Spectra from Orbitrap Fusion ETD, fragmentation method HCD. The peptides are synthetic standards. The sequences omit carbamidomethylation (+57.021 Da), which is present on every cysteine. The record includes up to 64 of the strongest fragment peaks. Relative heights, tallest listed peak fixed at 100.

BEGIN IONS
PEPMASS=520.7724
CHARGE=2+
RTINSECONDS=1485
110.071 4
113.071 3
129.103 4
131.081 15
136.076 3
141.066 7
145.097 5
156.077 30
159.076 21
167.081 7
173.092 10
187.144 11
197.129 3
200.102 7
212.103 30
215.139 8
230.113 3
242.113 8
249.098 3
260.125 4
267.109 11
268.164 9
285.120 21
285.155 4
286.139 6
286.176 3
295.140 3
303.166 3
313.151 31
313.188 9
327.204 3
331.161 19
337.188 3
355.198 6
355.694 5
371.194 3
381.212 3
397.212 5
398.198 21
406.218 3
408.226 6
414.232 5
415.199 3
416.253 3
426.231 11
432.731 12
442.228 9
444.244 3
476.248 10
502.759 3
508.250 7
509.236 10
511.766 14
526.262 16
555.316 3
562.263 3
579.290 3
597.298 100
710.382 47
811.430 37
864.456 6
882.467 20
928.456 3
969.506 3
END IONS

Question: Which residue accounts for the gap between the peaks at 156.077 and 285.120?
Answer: That is a gap of 129.043, so it matches glutamate (E) (residue mass 129.043).

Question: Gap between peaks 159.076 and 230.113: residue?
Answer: Gap: 71.037 | Match: alanine (A) | Residue mass: 71.037

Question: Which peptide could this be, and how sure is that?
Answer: ASATIAQIEH
Estimated confidence: 99%

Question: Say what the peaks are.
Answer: y5 at 597.298, y6 at 710.382, y7 at 811.430, b4-H2O at 313.151, b3-H2O at 212.103, y1 at 156.077, b2 at 159.076, y2 at 285.120, y8 at 882.467, b4 at 331.161, y4 at 526.262, a2 at 131.081, precursor-H2O^2+ at 511.766, y8-H2O^2+ at 432.731, y2-H2O at 267.109, int. TI-CO at 187.144, b5-H2O at 426.231, y4-NH3 at 509.236, y9-H2O^2+ at 476.248, int. AT at 173.092, int. AQIE at 442.228, int. IAQ at 313.188, int. ATI-H2O at 268.164, int. TI at 215.139, int. SAT-H2O at 242.113, y4-H2O at 508.250, b2-H2O at 141.066, int. AQ at 200.102, y8-H2O at 864.456, int. TIAQ at 414.232, y6^2+ at 355.694, int. AT-CO at 145.097, y7-H2O^2+ at 397.212, Imm-H at 110.071, int. SAT at 260.125, a5 at 416.253, y9 at 969.506, int. TI-H2O at 197.129, y7^2+ at 406.218, y5-H2O at 579.290, int. QIE at 371.194, a4 at 303.166, int. ATI at 286.176, b3 at 230.113, b5 at 444.244

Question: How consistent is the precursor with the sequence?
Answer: Calculation gives m/z 520.7722, hence an error of +0.4 ppm.

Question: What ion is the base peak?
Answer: Identity of m/z 597.298: y5 - the last 5 residues (AQIEH), charge 1+.

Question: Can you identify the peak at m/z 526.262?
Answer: Assignment for m/z 526.262: y4, i.e. the last 4 residues (QIEH), charge 1+.